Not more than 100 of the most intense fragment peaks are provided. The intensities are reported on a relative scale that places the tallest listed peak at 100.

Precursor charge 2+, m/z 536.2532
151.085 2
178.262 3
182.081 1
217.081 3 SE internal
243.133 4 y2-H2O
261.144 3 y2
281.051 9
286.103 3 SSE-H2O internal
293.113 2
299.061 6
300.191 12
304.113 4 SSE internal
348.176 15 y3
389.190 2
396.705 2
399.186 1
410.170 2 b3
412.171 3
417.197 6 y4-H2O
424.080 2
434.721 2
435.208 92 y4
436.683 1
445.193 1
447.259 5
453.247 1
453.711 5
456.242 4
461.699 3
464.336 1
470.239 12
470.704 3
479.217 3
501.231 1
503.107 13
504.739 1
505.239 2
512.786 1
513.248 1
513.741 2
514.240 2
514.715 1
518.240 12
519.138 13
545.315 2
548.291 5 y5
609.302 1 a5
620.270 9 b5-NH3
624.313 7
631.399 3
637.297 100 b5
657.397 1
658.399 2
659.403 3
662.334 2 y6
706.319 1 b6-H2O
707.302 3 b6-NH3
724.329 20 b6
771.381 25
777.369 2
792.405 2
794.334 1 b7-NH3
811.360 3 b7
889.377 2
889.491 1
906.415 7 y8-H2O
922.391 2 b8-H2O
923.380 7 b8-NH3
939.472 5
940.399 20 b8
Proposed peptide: FFDNISSEL [high, 99%]
PTMs: none
Calculated monoisotopic mass: 1070.4920 Da
Precursor error: -0.2 ppm
Protein: Protein LSM14 homolog B (LSM14B, Q9BX40)
Residues: 318-326
Protein's organism: Homo sapiens
Stretches of unproven order: F1-D3

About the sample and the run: The sample originates from Homo sapiens. Sample conditions: material: brain tumor tissue; clinical group: medulloblastoma; extract: HLA class I immunoprecipitation (W6/32). Prep note: protease digestion skipped. The instrument in this experiment was Orbitrap Fusion Lumos; ions were fragmented by CID.